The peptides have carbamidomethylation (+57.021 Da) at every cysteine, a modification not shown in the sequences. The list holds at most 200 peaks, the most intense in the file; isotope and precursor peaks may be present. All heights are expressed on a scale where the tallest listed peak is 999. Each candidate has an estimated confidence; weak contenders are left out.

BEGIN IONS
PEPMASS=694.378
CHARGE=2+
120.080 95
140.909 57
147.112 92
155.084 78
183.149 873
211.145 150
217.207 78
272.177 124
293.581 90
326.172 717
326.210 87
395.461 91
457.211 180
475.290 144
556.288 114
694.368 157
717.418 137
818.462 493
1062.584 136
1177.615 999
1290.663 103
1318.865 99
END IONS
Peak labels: 147.112 = y1 +K; 475.290 = y4 +TNI; 717.418 = y6 +IE; 818.462 = y7 +T; 1062.584 = y9 +MI; 1177.615 = y10 +D; 211.145 = b2 +PI; 326.172 = b3 +D; 457.211 = b4 +M; 183.149 = a2
Rank 1: PIDMITIETNIK
Confidence: 0.99
Other possibilities: none close
Chemical formula: C61H106N14O20S; Monoisotopic mass: 1386.7429 Da; Matched intensity: 77%; Cleavages seen: 7 of 11; Neutral mass: 1386.741 Da; Stretches of unproven order: P1-I2, I7-E8, T9-I11

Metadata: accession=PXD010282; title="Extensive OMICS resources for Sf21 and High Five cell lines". Species listed for the study: Spodoptera frugiperda and Trichoplusia ni. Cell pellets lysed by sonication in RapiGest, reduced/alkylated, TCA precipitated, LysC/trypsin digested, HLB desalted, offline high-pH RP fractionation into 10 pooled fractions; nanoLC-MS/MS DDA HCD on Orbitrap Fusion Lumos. The sample: strain: High Five; material: cells; extract: tryptic peptides, high pH reversed-phase prefractionated; method: MaxQuant Andromeda peak list, HCD FTMS. The digesting enzyme was trypsin. Charge deconvolution was applied to those fragments whose charge was readable.